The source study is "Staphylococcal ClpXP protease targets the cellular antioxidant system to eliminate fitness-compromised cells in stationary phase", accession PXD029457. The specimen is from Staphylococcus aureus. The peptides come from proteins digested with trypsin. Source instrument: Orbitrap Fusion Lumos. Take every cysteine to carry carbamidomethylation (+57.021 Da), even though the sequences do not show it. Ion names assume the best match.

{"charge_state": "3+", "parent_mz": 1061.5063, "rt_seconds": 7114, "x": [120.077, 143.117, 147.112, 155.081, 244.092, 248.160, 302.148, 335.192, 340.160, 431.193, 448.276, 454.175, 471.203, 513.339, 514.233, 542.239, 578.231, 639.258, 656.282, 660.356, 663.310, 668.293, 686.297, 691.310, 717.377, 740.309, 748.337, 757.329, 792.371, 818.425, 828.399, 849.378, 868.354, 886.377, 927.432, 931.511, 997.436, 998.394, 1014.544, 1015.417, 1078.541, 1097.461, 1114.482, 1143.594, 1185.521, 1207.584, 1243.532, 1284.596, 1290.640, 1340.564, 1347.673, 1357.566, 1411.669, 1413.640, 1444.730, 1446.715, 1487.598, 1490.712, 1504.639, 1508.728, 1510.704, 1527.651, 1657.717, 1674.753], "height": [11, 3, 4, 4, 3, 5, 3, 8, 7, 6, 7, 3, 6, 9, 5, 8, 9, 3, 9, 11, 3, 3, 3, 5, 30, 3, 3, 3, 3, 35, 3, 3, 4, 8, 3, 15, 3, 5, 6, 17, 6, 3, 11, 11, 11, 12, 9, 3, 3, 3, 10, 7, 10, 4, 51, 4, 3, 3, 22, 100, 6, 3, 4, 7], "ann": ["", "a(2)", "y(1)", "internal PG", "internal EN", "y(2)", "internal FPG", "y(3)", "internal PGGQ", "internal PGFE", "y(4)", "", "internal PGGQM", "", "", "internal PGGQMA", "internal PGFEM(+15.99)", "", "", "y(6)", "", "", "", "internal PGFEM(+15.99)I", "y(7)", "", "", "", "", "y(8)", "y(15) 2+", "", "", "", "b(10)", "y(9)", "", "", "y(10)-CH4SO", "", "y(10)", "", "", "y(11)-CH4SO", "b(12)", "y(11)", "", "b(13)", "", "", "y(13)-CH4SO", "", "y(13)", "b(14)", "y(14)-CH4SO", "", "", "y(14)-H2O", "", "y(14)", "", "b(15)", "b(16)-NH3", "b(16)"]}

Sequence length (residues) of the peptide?
It has 30 residues.

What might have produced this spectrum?
GIPGGQMANTEEVENFPGFEM(+15.99)ITGPDLSTK (90%)